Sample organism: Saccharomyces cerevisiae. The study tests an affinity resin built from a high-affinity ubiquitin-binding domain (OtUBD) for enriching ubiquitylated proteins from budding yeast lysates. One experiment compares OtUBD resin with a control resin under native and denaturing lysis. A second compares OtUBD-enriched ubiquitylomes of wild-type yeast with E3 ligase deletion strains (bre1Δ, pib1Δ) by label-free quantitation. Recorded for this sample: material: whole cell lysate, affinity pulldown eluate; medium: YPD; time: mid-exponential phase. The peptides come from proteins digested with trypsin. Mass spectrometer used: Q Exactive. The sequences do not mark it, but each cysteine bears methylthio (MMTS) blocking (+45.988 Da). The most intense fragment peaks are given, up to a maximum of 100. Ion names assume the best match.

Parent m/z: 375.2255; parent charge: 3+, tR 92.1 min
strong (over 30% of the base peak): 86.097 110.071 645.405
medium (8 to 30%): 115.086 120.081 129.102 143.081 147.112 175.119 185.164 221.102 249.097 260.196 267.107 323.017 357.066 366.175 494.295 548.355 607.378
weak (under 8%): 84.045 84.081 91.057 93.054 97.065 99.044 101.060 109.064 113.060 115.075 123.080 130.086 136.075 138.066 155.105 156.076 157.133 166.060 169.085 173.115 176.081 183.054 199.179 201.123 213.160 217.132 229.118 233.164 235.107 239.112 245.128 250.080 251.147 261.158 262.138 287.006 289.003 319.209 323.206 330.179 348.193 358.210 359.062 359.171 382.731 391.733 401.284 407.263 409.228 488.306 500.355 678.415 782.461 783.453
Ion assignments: y1 (175.119), y3 (401.284), y4 (548.355), y5 (645.405), y5^2 (323.206), y6 (782.461), y6^2 (391.733), b2 (213.160), a2 (185.164), VE-28 internal (201.123), PF-28 internal (217.132), VE internal (229.118), FL-28 internal (233.164), EH-28 internal (239.112), PF internal (245.128), EH-18 internal (249.097), FL internal (261.158), EH internal (267.107), PFL internal (358.210), VEH internal (366.175), Imm-E-18 (84.045), Imm-L/I (86.097), Imm-H (110.071), Imm-F (120.081)
Rank 1: LVEHPFLIR (99%)
Mods: none
Chemical formula: C54H86N14O12
Explained intensity: 55%
Bond coverage: 6 of 8
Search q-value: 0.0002
Measured neutral mass: 1122.655 Da